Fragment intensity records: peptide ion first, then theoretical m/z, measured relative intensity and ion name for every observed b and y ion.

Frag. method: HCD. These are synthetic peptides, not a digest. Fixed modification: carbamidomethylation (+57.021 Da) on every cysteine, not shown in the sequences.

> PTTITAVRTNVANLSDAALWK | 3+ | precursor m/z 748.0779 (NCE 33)
[147.113, 563] = y1, [199.108, 641] = b2, [300.155, 329] = b3, [333.192, 979] = y2, [446.276, 234] = y3
[528.296, 172] = b10^2+, [588.350, 318] = y5, [613.349, 117] = b12^2+, [670.370, 134] = b13^2+, [790.409, 229] = y7
[827.942, 106] = b16^2+, [829.455, 174] = y15^2+, [864.973, 285] = y16^2+, [903.493, 186] = y8, [915.497, 999] = y17^2+
[972.039, 250] = y18^2+, [1022.563, 868] = y19^2+, [1073.087, 446] = y20^2+, [1088.573, 128] = y10

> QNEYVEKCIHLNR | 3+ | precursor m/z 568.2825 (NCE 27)
[175.119, 169] = y1, [243.109, 192] = b2, [270.156, 217] = y4^2+, [289.162, 147] = y2, [326.698, 74] = y5^2+
[372.151, 162] = b3, [402.246, 343] = y3, [406.713, 277] = y6^2+, [470.761, 452] = y7^2+, [535.282, 708] = y8^2+
[539.305, 694] = y4, [584.816, 999] = y9^2+, [652.389, 194] = y5, [666.348, 859] = y10^2+, [730.869, 802] = y11^2+
[787.891, 395] = y12^2+, [812.420, 263] = y6, [940.515, 60] = y7, [1069.557, 51] = y8

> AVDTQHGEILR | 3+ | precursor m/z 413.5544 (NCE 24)
[171.113, 107] = b2, [175.119, 24] = y1, [286.140, 8] = b3, [288.203, 11] = y2, [362.709, 91] = y6^2+
[387.187, 1] = b4, [401.287, 17] = y3, [426.738, 23] = y7^2+, [477.262, 109] = y8^2+, [530.330, 13] = y4
[534.775, 999] = y9^2+, [584.309, 112] = y10^2+, [587.351, 129] = y5, [724.410, 100] = y6, [852.469, 13] = y7
[953.516, 1] = y8

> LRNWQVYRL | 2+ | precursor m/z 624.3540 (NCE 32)
[132.102, 4] = y1, [270.192, 23] = b2, [288.203, 15] = y2, [349.690, 10] = b5^2+, [384.235, 14] = b3
[451.266, 18] = y3, [550.335, 23] = y4, [558.807, 68] = b8^2+, [567.812, 999] = y8^2+, [570.315, 13] = b4
[678.393, 29] = y5, [698.373, 45] = b5, [797.442, 65] = b6, [864.473, 34] = y6, [960.505, 39] = b7
[978.516, 92] = y7

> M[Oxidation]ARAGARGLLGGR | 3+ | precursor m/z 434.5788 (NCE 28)
[175.119, 395] = y1, [201.627, 184] = y4^2+, [219.080, 73] = b2, [289.162, 688] = y3, [365.693, 513] = b7^2+
[402.246, 999] = y4, [428.759, 472] = y9^2+, [450.745, 176] = b9^2+, [464.278, 952] = y10^2+, [507.287, 267] = b10^2+
[515.330, 186] = y5, [535.798, 339] = b11^2+, [542.328, 85] = y11^2+, [564.309, 879] = b12^2+, [572.352, 854] = y6

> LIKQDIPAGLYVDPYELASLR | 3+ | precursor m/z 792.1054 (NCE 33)
[175.119, 73] = y1, [227.175, 148] = b2, [288.203, 20] = y2, [356.224, 18] = b6^2+, [375.235, 47] = y3
[404.750, 14] = b7^2+, [440.269, 25] = b8^2+, [446.272, 111] = y4, [468.779, 121] = b9^2+, [474.761, 215] = y8^2+
[525.321, 58] = b10^2+, [532.275, 41] = y9^2+, [559.356, 125] = y5, [598.356, 27] = b5, [606.853, 22] = b11^2+
[688.399, 167] = y6, [711.440, 146] = b6, [851.462, 121] = y7, [879.530, 41] = b8, [936.551, 289] = b9
[948.515, 999] = y8, [1049.635, 254] = b10, [1063.542, 464] = y9, [1162.610, 214] = y10, [1212.699, 63] = b11
[1325.674, 94] = y11, [1426.794, 28] = b13

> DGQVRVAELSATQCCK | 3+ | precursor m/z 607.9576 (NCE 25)
[147.113, 62] = y1, [298.120, 29] = y4^2+, [301.114, 99] = b3, [307.143, 65] = y2, [348.644, 218] = y5^2+
[363.698, 56] = b7^2+, [384.162, 172] = y6^2+, [427.678, 59] = y7^2+, [428.220, 408] = b8^2+, [467.174, 280] = y3
[484.220, 169] = y8^2+, [484.762, 232] = b9^2+, [528.278, 289] = b10^2+, [563.796, 39] = b11^2+, [595.233, 295] = y4
[614.320, 43] = b12^2+, [655.352, 53] = b6, [696.280, 999] = y5, [726.389, 155] = b7, [761.379, 202] = y13^2+
[767.317, 593] = y6, [854.349, 880] = y7, [855.432, 947] = b8, [967.434, 55] = y8, [968.516, 423] = b9
[1055.548, 147] = b10, [1096.476, 58] = y9, [1126.585, 117] = b11

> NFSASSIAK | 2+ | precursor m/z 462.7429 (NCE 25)
[147.113, 59] = y1, [218.150, 52] = y2, [262.119, 231] = b2, [331.234, 11] = y3, [332.187, 15] = y7^2+
[349.151, 31] = b3, [405.721, 54] = y8^2+, [418.266, 32] = y4, [420.188, 5] = b4, [505.298, 95] = y5
[576.335, 235] = y6, [594.252, 3] = b6, [663.367, 999] = y7, [810.436, 47] = y8

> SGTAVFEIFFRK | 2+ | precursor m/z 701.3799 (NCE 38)
[145.061, 73] = b2, [147.113, 40] = y1, [246.108, 574] = b3, [303.214, 83] = y2, [317.146, 447] = b4
[416.214, 110] = b5, [420.242, 11] = y6^2+, [450.282, 117] = y3, [493.777, 63] = y7^2+, [543.311, 24] = y8^2+
[563.282, 17] = b6, [578.829, 10] = y9^2+, [597.351, 292] = y4, [692.325, 12] = b7, [710.435, 372] = y5
[805.409, 5] = b8, [839.477, 400] = y6, [986.546, 999] = y7, [1085.614, 321] = y8, [1156.651, 131] = y9
[1257.699, 12] = y10

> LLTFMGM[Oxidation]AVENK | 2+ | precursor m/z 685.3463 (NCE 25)
[147.113, 67] = y1, [227.175, 606] = b2, [261.156, 218] = y2, [328.223, 287] = b3, [390.198, 214] = y3
[448.204, 84] = y8^2+, [475.292, 63] = b4, [489.267, 102] = y4, [521.738, 130] = y9^2+, [560.304, 103] = y5
[572.262, 454] = y10^2+, [606.332, 62] = b5, [628.804, 89] = y11^2+, [707.339, 71] = y6, [764.361, 773] = y7
[881.426, 32] = b8, [895.401, 673] = y8, [980.494, 52] = b9, [1042.470, 492] = y9, [1109.537, 26] = b10
[1143.517, 999] = y10, [1223.580, 21] = b11, [1256.601, 43] = y11

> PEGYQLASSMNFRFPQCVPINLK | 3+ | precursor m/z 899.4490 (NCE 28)
[147.113, 133] = y1, [227.103, 383] = b2, [260.197, 107] = y2, [284.124, 223] = b3, [374.240, 144] = y3
[447.187, 264] = b4, [534.797, 52] = y9^2+, [575.246, 251] = b5, [584.377, 476] = y5, [688.330, 238] = b6
[741.346, 75] = b13^2+, [759.367, 139] = b7, [816.938, 86] = y13^2+, [882.458, 132] = y14^2+, [925.974, 309] = y15^2+
[969.490, 699] = y16^2+, [1005.008, 999] = y17^2+, [1007.451, 115] = b17^2+, [1056.985, 142] = b18^2+, [1061.550, 770] = y18^2+
[1068.587, 96] = y9, [1125.580, 422] = y19^2+, [1162.054, 108] = b20^2+, [1207.111, 144] = y20^2+, [1219.075, 87] = b21^2+
[1235.622, 748] = y21^2+, [1275.617, 74] = b22^2+, [1300.143, 204] = y22^2+

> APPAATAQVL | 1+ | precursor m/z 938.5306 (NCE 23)
[169.097, 12] = b2, [266.150, 21] = b3, [337.187, 60] = b4, [359.229, 10] = y3, [408.224, 91] = b5
[430.266, 4] = y4, [509.272, 124] = b6, [531.314, 22] = y5, [580.309, 245] = b7, [602.351, 30] = y6
[708.367, 397] = b8, [770.441, 124] = y8, [807.436, 999] = b9, [867.493, 65] = y9